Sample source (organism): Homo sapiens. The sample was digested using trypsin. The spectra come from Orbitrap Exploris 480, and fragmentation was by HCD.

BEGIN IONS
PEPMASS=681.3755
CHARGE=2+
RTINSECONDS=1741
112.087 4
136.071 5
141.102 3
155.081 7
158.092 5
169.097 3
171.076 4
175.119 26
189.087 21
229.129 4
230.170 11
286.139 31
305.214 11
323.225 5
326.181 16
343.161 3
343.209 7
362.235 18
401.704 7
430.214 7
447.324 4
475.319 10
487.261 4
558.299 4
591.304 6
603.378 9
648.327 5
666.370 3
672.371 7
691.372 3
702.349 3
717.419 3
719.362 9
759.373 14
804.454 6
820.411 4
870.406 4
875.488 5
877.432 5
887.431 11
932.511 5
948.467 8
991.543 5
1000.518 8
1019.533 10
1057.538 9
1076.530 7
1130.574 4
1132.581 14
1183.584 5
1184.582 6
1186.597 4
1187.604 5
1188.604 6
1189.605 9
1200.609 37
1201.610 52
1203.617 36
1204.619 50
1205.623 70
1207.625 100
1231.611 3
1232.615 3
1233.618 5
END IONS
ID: [+304.2071]-GLQGGSAGSPAR
Certainty: confident, 99%
Mass error: -1.4 ppm; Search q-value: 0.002; Protein: Filamin-A (FLNA, P21333); Residues: 1076-1087; Taxon: Homo sapiens; Specificity: one end was not made by the enzyme; Order not fixed by the main ion series: P10-A11
Explained peaks: 175.119 y1, 362.235 b1, 326.181 y3-NH3, 759.373 y9, 305.214 intact tag, 887.431 y10, 475.319 b2, 1019.533 b9, 603.378 b3, 1000.518 y11, 672.371 precursor-H2O^2+, 343.209 y3, 804.454 b6, 875.488 b7, 158.092 y1-NH3, 932.511 b8, 991.543 a9, 229.129 y2-NH3, 112.087 Imm-R-NH3, 487.261 y5, 447.324 a2, 870.406 y10-NH3, 558.299 y6, 702.349 y8, 717.419 b5